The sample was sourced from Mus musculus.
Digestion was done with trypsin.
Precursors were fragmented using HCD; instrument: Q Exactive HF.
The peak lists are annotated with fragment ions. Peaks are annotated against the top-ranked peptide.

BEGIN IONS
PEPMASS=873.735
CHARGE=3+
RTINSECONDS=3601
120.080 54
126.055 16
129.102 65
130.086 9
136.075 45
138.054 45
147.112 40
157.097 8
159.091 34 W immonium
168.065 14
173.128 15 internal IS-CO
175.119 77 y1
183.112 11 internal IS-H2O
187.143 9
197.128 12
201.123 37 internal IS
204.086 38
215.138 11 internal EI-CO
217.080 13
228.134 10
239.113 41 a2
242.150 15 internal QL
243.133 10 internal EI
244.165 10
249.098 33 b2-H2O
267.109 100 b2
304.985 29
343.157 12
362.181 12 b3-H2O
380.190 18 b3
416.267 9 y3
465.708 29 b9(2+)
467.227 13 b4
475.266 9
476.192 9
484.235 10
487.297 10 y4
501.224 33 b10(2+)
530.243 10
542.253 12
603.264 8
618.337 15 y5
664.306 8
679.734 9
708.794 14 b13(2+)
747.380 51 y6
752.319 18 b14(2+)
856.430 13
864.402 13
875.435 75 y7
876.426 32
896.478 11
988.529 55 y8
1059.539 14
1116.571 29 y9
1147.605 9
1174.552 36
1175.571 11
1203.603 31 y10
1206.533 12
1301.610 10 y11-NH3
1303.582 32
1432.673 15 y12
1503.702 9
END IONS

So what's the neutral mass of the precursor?
The calculation (m/z − 1.00728) × 3 returns 2618.183 Da.

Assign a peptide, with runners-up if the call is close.
HEISPGHDGAWNDSQLQEMAQLR, probability 99%

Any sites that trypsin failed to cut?
No.